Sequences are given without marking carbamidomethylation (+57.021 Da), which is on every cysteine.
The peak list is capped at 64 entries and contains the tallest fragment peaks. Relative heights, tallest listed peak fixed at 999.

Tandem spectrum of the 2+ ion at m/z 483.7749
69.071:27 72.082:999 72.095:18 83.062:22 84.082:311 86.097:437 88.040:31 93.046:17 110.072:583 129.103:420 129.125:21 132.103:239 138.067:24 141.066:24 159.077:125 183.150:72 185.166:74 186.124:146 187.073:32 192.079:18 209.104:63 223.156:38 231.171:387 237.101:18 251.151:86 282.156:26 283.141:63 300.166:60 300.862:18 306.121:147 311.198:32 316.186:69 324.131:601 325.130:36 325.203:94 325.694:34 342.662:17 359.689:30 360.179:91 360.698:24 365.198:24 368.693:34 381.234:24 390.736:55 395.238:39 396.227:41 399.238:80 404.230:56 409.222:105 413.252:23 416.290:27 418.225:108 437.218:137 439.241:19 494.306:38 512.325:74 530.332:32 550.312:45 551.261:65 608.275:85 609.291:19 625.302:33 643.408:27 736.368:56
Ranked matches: {"DAHLNGKVI": "near certain"}
Chemical formula: C42H71N13O13 | Calculated monoisotopic mass: 965.5294 Da | Error: +6.0 ppm | Explained intensity: 77% | Cleavages seen: 7 of 8 | Protein: Apolipoprotein B-100 (APOB, P04114) | Organism: Homo sapiens | Neutral mass: 965.535 Da | Residues whose order the peaks leave open: D1-A2
Identified fragments: y1 (132.103), y2 (231.171), y4 (416.290), y5 (530.332), y6 (643.408), y7(2+) (390.736), b2 (187.073), b3 (324.131), b4 (437.218), b5 (551.261), b6 (608.275), b7 (736.368), b7(2+) (368.693), b8(2+) (418.225), b3-18 (306.121), b7-18(2+) (359.689), b7-17(2+) (360.179), b8-18(2+) (409.222), a1 (88.040), a2 (159.077), int(GK) (186.124), int(AH) (209.104), int(HL-28) (223.156), int(HL) (251.151), int(NGK) (300.166), int(NGKV) (399.238), int(LNGK) (413.252), imm(V) (72.082), imm(K-17) (84.082), imm(L/I) (86.097), imm(H) (110.072)

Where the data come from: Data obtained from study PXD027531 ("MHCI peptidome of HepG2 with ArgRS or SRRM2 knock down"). The sample under study is from Homo sapiens. The sample: strain: HepG2; material: cells; genotype: non-targeting control shRNA; extract: MHC class I-bound peptides. The analysis was done without digesting the sample with a protease. These are HCD spectra acquired on Q Exactive HF.